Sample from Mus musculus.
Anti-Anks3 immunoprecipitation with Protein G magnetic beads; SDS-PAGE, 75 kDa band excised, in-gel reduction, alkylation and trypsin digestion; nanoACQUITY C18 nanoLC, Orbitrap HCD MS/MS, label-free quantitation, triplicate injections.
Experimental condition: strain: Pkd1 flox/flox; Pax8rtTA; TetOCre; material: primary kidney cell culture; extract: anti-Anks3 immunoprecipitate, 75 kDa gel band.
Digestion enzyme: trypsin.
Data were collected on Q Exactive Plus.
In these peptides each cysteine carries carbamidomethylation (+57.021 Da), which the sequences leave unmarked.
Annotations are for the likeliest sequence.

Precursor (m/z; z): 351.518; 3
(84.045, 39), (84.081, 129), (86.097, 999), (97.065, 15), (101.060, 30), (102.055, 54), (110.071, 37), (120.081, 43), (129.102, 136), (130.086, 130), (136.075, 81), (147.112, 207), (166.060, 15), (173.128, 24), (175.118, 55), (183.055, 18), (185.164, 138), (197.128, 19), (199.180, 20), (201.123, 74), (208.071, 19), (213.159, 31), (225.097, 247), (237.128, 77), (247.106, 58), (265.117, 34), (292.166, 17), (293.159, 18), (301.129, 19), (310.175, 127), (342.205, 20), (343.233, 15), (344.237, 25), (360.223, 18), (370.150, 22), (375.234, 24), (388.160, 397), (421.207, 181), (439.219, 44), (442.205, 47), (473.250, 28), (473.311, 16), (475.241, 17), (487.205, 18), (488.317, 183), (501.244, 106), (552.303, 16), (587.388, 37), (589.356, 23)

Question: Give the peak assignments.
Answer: 147.112 y1 +K, 310.175 y2 +Y, 439.219 y3 +E, 552.303 y4 +L, 225.097 b2 +SH, 388.160 b3 +Y, 501.244 b4 +L, 129.102 y1-H2O, 130.086 y1-NH3, 292.166 y2-H2O, 421.207 y3-H2O, 370.150 b3-H2O, 473.250 a4, 301.129 int HY, 84.045 immonium E-H2O, 84.081 immonium K-NH3, 86.097 immonium L/I, 102.055 immonium E, 110.071 immonium H, 136.075 immonium Y

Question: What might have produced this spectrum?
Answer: SHYLLEYK - firm, 99%

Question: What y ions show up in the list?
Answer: y1, y2, y3 and y4.

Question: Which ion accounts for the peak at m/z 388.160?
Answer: Assignment for m/z 388.160: b3, i.e. the first 3 residues (SHY), charge 1+.

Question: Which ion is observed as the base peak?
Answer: m/z 86.097 is immonium L/I: the immonium ion of leucine or isoleucine.

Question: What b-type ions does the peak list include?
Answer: b2, b3 and b4.